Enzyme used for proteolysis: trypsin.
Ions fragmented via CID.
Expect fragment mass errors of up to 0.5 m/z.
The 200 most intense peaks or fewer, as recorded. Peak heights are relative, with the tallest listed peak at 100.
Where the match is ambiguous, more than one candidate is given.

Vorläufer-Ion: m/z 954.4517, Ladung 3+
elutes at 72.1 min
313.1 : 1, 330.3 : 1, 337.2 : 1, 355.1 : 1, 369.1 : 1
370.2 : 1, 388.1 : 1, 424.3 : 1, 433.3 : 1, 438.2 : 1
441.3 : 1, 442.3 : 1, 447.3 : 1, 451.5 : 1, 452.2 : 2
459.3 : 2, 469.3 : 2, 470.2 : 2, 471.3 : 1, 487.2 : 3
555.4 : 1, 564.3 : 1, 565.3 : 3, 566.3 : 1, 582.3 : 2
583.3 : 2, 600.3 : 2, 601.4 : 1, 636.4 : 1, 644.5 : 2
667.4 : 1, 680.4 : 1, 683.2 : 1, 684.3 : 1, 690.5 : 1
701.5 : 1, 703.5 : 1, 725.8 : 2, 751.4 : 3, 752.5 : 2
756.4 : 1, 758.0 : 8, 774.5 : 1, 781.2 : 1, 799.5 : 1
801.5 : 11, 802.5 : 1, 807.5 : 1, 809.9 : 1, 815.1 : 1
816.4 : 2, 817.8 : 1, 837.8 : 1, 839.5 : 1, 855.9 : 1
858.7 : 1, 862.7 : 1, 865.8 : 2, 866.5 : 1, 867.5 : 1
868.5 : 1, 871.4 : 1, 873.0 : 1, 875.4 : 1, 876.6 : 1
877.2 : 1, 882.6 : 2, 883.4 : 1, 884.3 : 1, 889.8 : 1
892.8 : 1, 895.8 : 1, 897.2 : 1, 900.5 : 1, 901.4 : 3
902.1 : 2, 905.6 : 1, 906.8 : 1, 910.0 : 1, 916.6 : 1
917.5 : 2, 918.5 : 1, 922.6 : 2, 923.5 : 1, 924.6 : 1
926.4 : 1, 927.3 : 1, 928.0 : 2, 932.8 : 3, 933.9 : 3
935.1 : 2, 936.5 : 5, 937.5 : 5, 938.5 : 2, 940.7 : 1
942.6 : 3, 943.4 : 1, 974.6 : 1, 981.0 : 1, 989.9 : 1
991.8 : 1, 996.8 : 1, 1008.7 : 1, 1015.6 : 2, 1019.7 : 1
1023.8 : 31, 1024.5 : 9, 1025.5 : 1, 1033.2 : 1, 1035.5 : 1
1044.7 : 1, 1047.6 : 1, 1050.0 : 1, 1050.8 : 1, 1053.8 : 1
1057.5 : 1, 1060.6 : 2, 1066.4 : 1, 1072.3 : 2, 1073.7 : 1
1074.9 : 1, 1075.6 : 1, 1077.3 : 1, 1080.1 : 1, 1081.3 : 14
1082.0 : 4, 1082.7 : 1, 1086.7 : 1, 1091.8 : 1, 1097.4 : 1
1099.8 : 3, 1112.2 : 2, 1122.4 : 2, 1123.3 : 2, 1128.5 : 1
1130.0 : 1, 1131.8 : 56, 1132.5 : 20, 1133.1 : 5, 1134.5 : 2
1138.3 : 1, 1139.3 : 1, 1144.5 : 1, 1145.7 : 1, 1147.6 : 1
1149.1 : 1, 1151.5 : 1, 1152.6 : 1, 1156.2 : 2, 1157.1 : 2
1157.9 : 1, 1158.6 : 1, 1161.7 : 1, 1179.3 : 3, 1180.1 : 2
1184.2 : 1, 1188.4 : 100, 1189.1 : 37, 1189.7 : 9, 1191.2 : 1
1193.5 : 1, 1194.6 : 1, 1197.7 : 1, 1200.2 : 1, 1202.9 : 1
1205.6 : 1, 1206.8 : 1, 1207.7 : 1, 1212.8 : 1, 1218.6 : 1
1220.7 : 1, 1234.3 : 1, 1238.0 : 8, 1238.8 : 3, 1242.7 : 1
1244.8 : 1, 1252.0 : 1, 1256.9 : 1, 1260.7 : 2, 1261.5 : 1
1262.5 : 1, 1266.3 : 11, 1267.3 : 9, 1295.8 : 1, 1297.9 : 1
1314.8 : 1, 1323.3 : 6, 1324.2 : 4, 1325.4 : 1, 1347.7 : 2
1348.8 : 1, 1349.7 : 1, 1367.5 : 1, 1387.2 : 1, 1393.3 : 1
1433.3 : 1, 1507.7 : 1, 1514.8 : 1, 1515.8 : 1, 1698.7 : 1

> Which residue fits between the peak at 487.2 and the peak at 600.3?
A gap of 113.1 fits leucine or isoleucine (L/I), residue mass 113.1.

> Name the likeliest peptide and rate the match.
SENGVITDPFSLSPEHTLADADSLM[+15.9949]AK
Conf.: very high, 99%

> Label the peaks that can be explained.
[(459.3, "a5"), (470.2, "b5-NH3"), (471.3, "b5-NH3 isotope"), (487.2, "b5"), (565.3, "y5"), (566.3, "y5 isotope"), (600.3, "b6"), (601.4, "b6 isotope"), (751.4, "y7"), (758.0, "y14++"), (801.5, "y15++"), (816.4, "b8"), (901.4, "y17++"), (1023.8, "y19++"), (1081.3, "y20++"), (1131.8, "y21++"), (1179.3, "y22-H2O++"), (1188.4, "y22++"), (1238.0, "y23++"), (1266.3, "y24++")]

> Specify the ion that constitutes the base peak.
m/z 1188.4: y22++, the last 22 residues (ITDPFSLSPEHTLADADSLMAK), charge 2+.

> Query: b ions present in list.
b5, b6 and b8.

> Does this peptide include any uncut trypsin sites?
No.

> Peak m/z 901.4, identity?
The ion y17++ gives the peak at m/z 901.4; it corresponds to the last 17 residues (SLSPEHTLADADSLMAK), charge 2+.